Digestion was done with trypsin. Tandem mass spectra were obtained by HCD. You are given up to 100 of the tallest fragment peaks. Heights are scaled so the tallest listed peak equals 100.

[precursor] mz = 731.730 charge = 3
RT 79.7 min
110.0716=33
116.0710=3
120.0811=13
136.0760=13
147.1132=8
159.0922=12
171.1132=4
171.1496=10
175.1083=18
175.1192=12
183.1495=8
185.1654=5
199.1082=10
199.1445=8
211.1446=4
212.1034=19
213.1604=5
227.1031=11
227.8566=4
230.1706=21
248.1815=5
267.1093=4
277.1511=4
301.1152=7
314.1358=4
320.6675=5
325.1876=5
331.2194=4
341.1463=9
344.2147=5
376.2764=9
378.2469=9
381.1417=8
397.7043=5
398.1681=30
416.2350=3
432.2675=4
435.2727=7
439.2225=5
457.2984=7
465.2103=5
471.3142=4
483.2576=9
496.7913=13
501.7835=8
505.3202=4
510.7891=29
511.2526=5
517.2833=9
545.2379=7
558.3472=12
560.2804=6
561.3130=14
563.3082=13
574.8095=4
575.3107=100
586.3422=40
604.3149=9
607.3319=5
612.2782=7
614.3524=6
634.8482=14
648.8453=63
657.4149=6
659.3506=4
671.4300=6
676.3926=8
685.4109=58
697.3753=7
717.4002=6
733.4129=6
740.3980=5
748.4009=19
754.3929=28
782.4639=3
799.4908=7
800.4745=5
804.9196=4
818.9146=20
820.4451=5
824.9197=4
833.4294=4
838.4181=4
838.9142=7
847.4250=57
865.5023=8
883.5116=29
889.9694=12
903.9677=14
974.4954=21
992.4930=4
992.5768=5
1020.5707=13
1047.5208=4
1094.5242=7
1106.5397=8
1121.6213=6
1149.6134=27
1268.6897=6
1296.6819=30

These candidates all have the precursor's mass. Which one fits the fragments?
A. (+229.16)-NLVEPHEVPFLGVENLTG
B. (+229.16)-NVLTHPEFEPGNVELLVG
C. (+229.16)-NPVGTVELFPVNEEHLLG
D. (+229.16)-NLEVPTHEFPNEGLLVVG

Selected: D, (+229.16)-NLEVPTHEFPNEGLLVVG.

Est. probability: 0.99
Assignments: 110.0716 -> immonium H, 120.0811 -> immonium F, 171.1132 -> internal-GL, 171.1496 -> internal-VV-28, 175.1083 -> y2, 185.1654 -> internal-LV-28, 199.1082 -> internal-PT, 199.1445 -> internal-VV, 212.1034 -> internal-PN, 213.1604 -> internal-LV, 230.1706 -> tag ion, 267.1093 -> internal-HE, 301.1152 -> internal-NEG, 341.1463 -> internal-PNE, 344.2147 -> b1, 398.1681 -> internal-PNEG, 457.2984 -> b2, 465.2103 -> internal-PTHE, 501.7835 -> b7-18^2+, 510.7891 -> b7^2+, 511.2526 -> internal-PNEGL, 558.3472 -> a3, 575.3107 -> b8^2+, 586.3422 -> b3, 612.2782 -> internal-PTHEF, 648.8453 -> b9^2+, 657.4149 -> a4, 685.4109 -> b4, 697.3753 -> b10^2+, 754.3929 -> b11^2+, 782.4639 -> b5, 818.9146 -> b12^2+, 838.4181 -> b13-18^2+, 838.9142 -> b13-17^2+, 847.4250 -> b13^2+, 865.5023 -> b6-18, 883.5116 -> b6, 903.9677 -> b14^2+, 992.5768 -> a7, 1020.5707 -> b7, 1121.6213 -> a8, 1149.6134 -> b8, 1268.6897 -> a9, 1296.6819 -> b9